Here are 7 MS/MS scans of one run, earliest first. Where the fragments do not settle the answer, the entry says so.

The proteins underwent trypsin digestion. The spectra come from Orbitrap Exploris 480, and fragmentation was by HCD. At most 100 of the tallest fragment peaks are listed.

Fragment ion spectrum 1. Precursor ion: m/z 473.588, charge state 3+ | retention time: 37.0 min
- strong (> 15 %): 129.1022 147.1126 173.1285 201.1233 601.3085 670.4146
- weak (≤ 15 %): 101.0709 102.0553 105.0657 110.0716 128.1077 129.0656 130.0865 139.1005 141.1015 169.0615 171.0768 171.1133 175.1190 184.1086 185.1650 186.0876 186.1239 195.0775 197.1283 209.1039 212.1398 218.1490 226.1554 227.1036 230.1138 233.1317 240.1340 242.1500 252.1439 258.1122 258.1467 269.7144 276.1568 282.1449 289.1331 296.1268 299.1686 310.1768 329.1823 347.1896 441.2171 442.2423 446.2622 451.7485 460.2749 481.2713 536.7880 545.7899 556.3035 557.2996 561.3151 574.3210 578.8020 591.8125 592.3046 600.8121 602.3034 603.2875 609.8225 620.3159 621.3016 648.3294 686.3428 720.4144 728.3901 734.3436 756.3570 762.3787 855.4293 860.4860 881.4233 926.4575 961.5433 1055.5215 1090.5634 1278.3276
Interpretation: SIQETTK[+57.0215]QVAEK (75%)
Interpreted peaks:
* 101.0709 = imm Q
* 102.0553 = imm E
* 129.1022 = y1-H2O
* 130.0865 = y1-NH3
* 147.1126 = y1
* 171.1133 = VA internal
* 173.1285 = a2
* 201.1233 = b2
* 242.1500 = IQ internal
* 258.1467 = y2-H2O
* 276.1568 = y2
* 329.1823 = b3
* 347.1896 = y3
* 446.2622 = y4
* 481.2713 = y8++
* 536.7880 = b9++
* 545.7899 = y9++
* 556.3035 = y5-H2O
* 557.2996 = y5-NH3
* 574.3210 = y5
* 600.8121 = y10-H2O++
* 601.3085 = y10-NH3++
* 609.8225 = y10++
* 860.4860 = y7
* 961.5433 = y8
* 1090.5634 = y9

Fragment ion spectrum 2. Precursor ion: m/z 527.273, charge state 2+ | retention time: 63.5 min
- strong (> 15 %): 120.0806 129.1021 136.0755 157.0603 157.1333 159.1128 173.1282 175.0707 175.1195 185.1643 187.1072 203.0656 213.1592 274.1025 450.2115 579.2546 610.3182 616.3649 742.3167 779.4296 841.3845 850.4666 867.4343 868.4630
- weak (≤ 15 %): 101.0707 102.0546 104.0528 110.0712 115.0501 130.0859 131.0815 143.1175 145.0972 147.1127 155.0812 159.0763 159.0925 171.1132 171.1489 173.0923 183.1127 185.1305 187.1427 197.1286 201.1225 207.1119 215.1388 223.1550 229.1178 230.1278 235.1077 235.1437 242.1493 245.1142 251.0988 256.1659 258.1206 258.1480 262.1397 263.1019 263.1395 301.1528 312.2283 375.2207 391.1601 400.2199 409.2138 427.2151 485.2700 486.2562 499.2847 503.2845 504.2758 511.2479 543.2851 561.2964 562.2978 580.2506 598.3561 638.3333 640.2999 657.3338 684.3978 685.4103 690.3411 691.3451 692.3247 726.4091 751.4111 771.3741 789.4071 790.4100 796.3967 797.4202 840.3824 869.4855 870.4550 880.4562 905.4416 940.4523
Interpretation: SDAYLQLDK as its M+1 isotope (90%)
Interpreted peaks:
* 101.0707 = imm Q
* 129.1021 = y1-H2O
* 130.0859 = y1-NH3
* 136.0755 = imm Y
* 147.1127 = y1
* 175.0707 = a2
* 203.0656 = b2
* 245.1142 = y2-NH3
* 262.1397 = y2
* 274.1025 = b3
* 375.2207 = y3
* 485.2700 = y4-H2O
* 486.2562 = y4-NH3
* 503.2845 = y4
* 598.3561 = y5-H2O
* 616.3649 = y5
* 779.4296 = y6
* 850.4666 = y7

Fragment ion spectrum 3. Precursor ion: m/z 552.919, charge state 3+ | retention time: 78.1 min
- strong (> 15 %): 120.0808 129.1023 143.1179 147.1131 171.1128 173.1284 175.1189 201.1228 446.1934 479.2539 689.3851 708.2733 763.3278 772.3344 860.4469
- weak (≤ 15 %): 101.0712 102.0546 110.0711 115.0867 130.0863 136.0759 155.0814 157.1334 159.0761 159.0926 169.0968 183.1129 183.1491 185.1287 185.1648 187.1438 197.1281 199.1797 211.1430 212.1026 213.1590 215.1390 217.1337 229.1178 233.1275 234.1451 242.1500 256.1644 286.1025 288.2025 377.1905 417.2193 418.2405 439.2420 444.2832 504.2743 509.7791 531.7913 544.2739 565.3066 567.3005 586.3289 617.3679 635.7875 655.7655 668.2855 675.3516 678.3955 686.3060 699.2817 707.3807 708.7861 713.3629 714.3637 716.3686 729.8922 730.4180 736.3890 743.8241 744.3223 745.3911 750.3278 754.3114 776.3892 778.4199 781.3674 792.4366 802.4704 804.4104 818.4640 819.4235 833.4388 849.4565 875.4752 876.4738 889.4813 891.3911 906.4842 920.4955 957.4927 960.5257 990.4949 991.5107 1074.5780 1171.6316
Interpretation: IGDTVSIEEC[+57.0215]APISK plus a calcium ion in place of two protons (+37.947 Da), site not determined (90%)
Interpreted peaks:
* 102.0546 = imm E
* 129.1023 = y1-H2O
* 130.0863 = y1-NH3
* 143.1179 = a2
* 147.1131 = y1
* 171.1128 = b2
* 234.1451 = y2
* 444.2832 = y4
* 635.7875 = y11++
* 675.3516 = y6
* 686.3060 = y12++
* 743.8241 = y13++
* 744.3223 = y13++ isotope
* 763.3278 = y14-H2O++
* 772.3344 = y14++

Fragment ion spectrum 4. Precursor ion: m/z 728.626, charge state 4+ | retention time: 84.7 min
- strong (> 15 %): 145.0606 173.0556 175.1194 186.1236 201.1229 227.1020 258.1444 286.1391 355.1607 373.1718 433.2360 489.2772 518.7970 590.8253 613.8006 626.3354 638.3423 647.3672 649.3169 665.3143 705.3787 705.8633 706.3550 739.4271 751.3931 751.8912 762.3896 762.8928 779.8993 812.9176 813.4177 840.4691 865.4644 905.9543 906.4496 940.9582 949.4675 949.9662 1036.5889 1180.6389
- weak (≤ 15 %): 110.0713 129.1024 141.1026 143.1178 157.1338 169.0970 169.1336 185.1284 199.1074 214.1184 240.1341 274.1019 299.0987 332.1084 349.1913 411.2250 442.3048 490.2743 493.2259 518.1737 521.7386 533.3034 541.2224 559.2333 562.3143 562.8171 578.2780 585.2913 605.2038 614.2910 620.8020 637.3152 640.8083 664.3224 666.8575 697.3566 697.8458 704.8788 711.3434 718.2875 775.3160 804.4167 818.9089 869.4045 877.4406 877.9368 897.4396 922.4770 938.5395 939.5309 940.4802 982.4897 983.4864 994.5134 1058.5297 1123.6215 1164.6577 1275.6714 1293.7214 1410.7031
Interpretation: NVGH[+57.0215]EPHVDLAALPEPALEPAHAGSGIR (20%); NVGHEPH[+57.0215]VDLAALPEPALEPAHAGSGIR (15%)
Same sequence; the site is what is uncertain.
Interpreted peaks under the best match:
* 110.0713 = imm H
* 175.1194 = y1
* 186.1236 = a2
* 214.1184 = b2
* 240.1341 = SGI-H2O internal
* 258.1444 = SGI internal
* 349.1913 = y7++
* 411.2250 = ALPE internal
* 433.2360 = y9++
* 489.2772 = y5
* 521.7386 = b9++
* 578.2780 = b10++
* 613.8006 = b11++
* 637.3152 = PEPALE internal
* 638.3423 = y13++
* 640.8083 = b12-NH3++
* 649.3169 = b12++
* 705.8633 = b13++
* 751.3931 = y15++
* 751.8912 = y15++ isotope
* 818.9089 = b15++
* 865.4644 = y9
* 994.5134 = y10
* 1275.6714 = y13
* 1410.7031 = b13

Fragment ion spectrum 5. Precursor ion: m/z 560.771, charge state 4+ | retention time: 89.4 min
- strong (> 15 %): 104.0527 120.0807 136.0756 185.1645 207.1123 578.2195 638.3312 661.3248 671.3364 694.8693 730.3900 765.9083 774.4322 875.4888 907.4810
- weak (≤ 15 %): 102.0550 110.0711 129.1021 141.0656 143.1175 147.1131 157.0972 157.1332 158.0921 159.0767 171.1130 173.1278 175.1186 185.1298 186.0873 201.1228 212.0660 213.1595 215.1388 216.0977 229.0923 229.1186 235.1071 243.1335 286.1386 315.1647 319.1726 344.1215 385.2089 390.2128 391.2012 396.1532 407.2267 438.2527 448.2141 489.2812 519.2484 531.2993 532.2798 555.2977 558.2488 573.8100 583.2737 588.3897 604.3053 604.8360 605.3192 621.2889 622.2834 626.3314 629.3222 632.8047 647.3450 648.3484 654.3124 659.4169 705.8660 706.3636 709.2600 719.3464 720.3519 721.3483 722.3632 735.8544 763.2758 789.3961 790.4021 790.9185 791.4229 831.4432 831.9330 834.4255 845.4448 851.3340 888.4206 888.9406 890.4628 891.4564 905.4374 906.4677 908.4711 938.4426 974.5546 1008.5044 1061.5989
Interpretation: YANNDMAALEEELKKAEGSR as its M+1 isotope (99%)
Interpreted peaks:
* 102.0550 = imm E
* 104.0527 = imm M
* 136.0756 = imm Y
* 158.0921 = y1-NH3
* 175.1186 = y1
* 207.1123 = a2
* 216.0977 = y4-NH3++
* 235.1071 = b2
* 319.1726 = y3
* 344.1215 = NND internal
* 385.2089 = AALE internal
* 448.2141 = y4
* 519.2484 = y5
* 573.8100 = y10++
* 578.2195 = b5
* 629.3222 = y11-H2O++
* 638.3312 = y11++
* 647.3450 = y6
* 648.3484 = y6 isotope
* 694.8693 = y12++
* 709.2600 = b6
* 730.3900 = y13++
* 763.2758 = b7-NH3
* 765.9083 = y14++
* 851.3340 = b8
* 888.9406 = y16++

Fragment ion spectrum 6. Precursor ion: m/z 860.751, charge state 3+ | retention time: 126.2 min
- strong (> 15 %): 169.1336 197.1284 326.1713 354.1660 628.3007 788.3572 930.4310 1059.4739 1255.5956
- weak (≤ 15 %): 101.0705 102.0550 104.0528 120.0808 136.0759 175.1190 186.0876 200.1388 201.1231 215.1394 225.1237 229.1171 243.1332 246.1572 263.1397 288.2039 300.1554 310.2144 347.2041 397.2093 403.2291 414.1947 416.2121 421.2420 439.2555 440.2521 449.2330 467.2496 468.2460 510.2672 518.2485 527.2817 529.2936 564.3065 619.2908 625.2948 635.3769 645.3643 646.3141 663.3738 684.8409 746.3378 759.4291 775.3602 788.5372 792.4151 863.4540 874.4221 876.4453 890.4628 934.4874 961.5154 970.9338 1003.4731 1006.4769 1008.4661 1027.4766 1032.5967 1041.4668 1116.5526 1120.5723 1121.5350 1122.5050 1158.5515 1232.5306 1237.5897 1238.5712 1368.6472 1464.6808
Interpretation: DLANILNETDLTEIEVEQDDLR plus a sodium ion in place of a proton (+21.982 Da), site not determined (90%)
Interpreted peaks:
* 101.0705 = imm Q
* 102.0550 = imm E
* 175.1190 = y1
* 201.1231 = a2
* 229.1171 = b2
* 288.2039 = y2
* 300.1554 = b3
* 403.2291 = y3
* 414.1947 = b4
* 518.2485 = y4
* 527.2817 = b5
* 625.2948 = y10-H2O++
* 628.3007 = y5-H2O
* 646.3141 = y5
* 775.3602 = y6
* 874.4221 = y7
* 970.9338 = y16++
* 1003.4731 = y8
* 1027.4766 = y17++
* 1116.5526 = y9
* 1368.6472 = y11
* 1464.6808 = b13

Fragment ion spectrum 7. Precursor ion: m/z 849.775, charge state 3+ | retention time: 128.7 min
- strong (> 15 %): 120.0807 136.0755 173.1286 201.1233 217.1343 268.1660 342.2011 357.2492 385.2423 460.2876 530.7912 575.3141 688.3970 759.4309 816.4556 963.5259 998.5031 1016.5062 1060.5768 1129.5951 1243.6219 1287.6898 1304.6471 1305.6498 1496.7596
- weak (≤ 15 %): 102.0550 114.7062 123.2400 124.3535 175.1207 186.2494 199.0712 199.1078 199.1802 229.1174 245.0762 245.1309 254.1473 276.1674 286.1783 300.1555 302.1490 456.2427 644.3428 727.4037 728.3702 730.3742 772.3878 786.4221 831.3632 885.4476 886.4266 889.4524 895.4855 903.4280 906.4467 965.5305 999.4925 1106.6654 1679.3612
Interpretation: TVVQTQDMLLLDEPFGALDALTR as its M+1 isotope (99%)
Interpreted peaks:
* 102.0550 = imm E
* 120.0807 = imm F
* 173.1286 = a2
* 175.1207 = y1
* 201.1233 = b2
* 229.1174 = LD internal
* 245.0762 = DE internal
* 245.1309 = ML internal
* 268.1660 = ALT-H2O internal
* 276.1674 = y2
* 286.1783 = ALT internal
* 300.1555 = ALD internal
* 302.1490 = PFG internal
* 342.2011 = LLD internal
* 460.2876 = y4
* 530.7912 = y10++
* 575.3141 = y5
* 688.3970 = y6
* 759.4309 = y7
* 772.3878 = b7
* 816.4556 = y8
* 903.4280 = b8
* 963.5259 = y9
* 998.5031 = b9-H2O
* 999.4925 = b9-NH3
* 1016.5062 = b9
* 1060.5768 = y10
* 1129.5951 = b10
* 1304.6471 = y12
* 1305.6498 = y12 isotope